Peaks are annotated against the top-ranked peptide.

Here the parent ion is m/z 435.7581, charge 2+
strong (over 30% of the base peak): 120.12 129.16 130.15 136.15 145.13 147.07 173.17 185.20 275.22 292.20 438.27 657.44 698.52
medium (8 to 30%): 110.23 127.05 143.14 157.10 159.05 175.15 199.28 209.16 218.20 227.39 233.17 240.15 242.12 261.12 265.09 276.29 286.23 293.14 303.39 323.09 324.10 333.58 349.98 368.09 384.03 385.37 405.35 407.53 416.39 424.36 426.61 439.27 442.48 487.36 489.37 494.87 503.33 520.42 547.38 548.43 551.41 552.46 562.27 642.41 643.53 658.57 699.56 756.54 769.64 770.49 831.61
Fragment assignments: [(147.07, "y1 +K"), (275.22, "y2 +K"), (438.27, "y3 +Y"), (551.41, "y4 +I"), (698.52, "y5 +F"), (349.98, "y5^2"), (769.64, "y6 +A"), (385.37, "y6^2"), (173.17, "b2 +TA"), (129.16, "y1-18"), (145.13, "a2"), (292.20, "a3"), (120.12, "Imm-F"), (136.15, "Imm-Y"), (552.46, "y4 isotope"), (699.56, "y5 isotope")]
Possible identities:
#1 TAFIYKK (0.99)
Mods: none; Formula: C43H67N9O10; Precursor mass error: +0.6 ppm; Share of listed intensity explained: 47%; Bond coverage: 6 of 6; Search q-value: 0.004; Neutral mass: 869.502 Da; Peptide ends: one end was not made by the enzyme

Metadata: Digested with trypsin. The peptide ions were fragmented by HCD; the mass spectrometer was Orbitrap Fusion. Fragment masses are of low resolution, good to about 0.5 m/z.